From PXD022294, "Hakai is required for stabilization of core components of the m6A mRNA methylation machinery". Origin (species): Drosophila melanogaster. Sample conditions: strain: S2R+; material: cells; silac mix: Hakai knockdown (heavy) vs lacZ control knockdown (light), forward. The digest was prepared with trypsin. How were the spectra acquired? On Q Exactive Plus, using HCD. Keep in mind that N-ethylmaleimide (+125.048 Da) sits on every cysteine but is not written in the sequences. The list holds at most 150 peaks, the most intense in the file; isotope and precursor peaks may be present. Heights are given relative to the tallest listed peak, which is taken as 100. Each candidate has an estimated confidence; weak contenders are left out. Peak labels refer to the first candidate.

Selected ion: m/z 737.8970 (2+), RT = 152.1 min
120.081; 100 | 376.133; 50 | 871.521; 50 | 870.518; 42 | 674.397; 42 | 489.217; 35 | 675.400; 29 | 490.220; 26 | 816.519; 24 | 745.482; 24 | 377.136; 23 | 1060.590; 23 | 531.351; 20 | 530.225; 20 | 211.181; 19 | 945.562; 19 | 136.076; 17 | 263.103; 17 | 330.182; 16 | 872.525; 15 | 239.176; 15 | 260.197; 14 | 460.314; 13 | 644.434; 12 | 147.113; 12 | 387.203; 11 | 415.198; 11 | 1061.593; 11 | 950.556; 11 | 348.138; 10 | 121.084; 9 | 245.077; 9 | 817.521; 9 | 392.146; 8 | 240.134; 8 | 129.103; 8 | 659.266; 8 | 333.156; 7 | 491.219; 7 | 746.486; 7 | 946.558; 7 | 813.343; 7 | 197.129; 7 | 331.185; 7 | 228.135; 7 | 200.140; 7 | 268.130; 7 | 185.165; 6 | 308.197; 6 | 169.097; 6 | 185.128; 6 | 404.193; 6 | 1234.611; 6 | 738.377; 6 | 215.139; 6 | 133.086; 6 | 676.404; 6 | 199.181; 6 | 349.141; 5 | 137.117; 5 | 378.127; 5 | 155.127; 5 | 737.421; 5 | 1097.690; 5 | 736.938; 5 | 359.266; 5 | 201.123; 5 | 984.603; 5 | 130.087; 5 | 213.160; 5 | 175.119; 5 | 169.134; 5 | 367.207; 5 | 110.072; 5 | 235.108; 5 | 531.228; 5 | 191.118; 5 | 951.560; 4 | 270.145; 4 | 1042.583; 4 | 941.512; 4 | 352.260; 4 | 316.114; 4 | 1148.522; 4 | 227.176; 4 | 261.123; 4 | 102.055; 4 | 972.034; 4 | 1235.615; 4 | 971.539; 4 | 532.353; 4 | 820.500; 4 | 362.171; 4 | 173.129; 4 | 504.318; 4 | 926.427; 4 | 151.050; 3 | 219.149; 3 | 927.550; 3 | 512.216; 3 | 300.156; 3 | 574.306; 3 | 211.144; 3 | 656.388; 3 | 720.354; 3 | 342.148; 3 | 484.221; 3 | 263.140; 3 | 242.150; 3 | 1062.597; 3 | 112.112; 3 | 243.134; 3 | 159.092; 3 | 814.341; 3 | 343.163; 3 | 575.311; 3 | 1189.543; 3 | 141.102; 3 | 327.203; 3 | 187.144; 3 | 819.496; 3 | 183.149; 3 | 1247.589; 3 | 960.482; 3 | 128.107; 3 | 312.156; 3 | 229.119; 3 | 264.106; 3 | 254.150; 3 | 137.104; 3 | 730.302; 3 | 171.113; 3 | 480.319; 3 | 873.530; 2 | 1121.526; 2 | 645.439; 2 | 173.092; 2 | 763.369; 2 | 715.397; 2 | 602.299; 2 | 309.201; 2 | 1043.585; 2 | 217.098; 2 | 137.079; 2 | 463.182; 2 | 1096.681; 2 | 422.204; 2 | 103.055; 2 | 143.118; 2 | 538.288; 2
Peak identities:
- y1, 147.11
- y2, 260.20
- y3, 359.27
- y4, 460.31
- y5, 531.35
- y6, 644.43
- y7, 745.48
- y8, 816.52
- y9, 945.56
- y10, 1060.59
- b3, 268.13
- b4, 415.20
- b5, 530.23
- b6, 659.27
- b7, 730.30
- y1-18, 129.10
- y1-17, 130.09
- y9-18, 927.55
- y10-18, 1042.58
- b2-18, 151.05
- b5-18, 512.22
- b8-18, 813.34
- b9-18, 926.43
- a3, 240.13
- a4, 387.20
- int(DEA), 316.11
- int(VFD), 362.17
- int(FDE), 392.15
- int(FDEA), 463.18
- imm(E), 102.06
- imm(F), 120.08
- imm(F) isotope, 121.08
- b5 isotope, 531.23
- y5 isotope, 532.35
- y6 isotope, 645.44
- y7 isotope, 746.49
- b8-18 isotope, 814.34
- y8 isotope, 817.52
- y9 isotope, 946.56
- y10-18 isotope, 1043.59
- y10 isotope, 1061.59
- y10 2nd isotope, 1062.60
Likeliest peptide: [-17.0265]-QGVFDEATIATVLK
Match confidence: very strong
Modified residues: cyclisation to pyroglutamate on the N-terminus
Precursor error: +5.4 ppm
Share of listed intensity explained: 37%
Bonds covered: 11 of 13
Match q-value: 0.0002
Observed mass: 1473.779 Da